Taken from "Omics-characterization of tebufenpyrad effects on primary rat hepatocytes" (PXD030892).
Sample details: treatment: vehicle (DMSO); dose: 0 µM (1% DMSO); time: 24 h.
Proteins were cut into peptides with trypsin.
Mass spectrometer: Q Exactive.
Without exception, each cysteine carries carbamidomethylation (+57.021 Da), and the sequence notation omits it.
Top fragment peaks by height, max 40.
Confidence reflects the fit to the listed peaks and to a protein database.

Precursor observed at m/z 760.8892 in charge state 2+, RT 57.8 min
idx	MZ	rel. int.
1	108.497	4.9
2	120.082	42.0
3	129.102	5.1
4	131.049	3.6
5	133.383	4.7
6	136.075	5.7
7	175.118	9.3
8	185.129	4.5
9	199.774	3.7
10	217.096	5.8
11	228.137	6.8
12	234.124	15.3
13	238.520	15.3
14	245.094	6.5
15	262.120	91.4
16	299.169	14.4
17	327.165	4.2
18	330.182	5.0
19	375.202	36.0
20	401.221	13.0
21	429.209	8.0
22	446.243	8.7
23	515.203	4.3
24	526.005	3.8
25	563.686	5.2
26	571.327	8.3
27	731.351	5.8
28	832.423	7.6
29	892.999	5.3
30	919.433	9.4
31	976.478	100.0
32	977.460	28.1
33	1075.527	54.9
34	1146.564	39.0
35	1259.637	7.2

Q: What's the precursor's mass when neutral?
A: The m/z less the proton mass (1.00728), all multiplied by 2, is 1519.764 Da.

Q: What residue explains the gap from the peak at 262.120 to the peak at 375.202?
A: The two peaks differ by 113.082; this matches leucine or isoleucine (L/I), residue mass 113.084.

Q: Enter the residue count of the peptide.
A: 13 residues in total.

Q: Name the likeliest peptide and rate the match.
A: FNLAVGSTCPWLR
Est. probability: 99%

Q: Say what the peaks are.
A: 175.118 y1; 571.327 y4; 832.423 y6; 919.433 y7; 976.478 y8; 1075.527 y9; 1146.564 y10; 1259.637 y11; 262.120 b2; 375.202 b3; 446.243 b4; 245.094 b2-NH3; 429.209 b4-NH3; 234.124 a2; 185.129 internal-LA; 299.169 internal-NLA; 120.082 imm(F)

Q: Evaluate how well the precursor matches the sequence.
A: The m/z calculates to 760.8876, so the error is +2.2 ppm.